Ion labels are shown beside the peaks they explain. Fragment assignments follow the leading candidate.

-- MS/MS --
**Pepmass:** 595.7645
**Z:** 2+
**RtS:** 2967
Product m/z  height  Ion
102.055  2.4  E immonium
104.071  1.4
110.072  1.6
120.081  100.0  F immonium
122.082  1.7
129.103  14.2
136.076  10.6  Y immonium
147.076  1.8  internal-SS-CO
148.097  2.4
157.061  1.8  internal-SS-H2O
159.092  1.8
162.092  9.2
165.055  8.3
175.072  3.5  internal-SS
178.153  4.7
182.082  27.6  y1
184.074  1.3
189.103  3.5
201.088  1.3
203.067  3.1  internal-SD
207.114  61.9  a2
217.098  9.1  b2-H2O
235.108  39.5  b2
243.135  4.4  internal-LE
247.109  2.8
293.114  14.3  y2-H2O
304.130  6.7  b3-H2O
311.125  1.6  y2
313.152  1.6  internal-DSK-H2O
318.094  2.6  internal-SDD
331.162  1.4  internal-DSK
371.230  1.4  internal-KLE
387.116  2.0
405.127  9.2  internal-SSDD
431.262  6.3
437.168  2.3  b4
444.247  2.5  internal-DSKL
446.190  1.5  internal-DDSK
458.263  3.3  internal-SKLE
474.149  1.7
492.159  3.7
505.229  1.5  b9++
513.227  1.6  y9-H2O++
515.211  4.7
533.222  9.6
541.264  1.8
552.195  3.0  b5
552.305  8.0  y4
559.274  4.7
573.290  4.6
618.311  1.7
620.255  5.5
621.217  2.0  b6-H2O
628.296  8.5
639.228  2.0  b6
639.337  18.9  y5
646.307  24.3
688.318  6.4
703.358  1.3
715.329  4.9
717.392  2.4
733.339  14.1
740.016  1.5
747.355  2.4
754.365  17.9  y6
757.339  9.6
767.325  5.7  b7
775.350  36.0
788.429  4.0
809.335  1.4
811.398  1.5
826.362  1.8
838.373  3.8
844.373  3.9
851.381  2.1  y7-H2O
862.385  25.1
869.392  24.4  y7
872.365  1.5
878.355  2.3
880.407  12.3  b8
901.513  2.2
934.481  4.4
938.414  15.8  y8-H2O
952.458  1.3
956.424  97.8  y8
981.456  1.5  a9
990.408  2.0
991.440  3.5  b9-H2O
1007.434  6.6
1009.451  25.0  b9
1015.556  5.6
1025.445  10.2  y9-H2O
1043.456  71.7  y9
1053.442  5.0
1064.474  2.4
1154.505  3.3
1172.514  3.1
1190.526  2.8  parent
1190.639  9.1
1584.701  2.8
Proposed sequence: FSSDDSKLEY
Probability correct: 99%
PTMs: none | Chemical formula: C52H75N11O21 | Theoretical neutral mass: 1189.5139 Da | Precursor error: +0.5 ppm | Intensity explained: 68% | Protein match: Arf-GAP with coiled-coil, ANK repeat and PH domain-containing protein 2 (ACAP2, Q15057) | Observed mass: 1189.514 Da | Order not fixed by the main ion series: none

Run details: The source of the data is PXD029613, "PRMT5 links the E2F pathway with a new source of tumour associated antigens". The sample was taken from Homo sapiens. Experimental condition: strain: HCT116; material: colon cancer cells. The samples were not digested with a protease. Instrument | Orbitrap Fusion Lumos.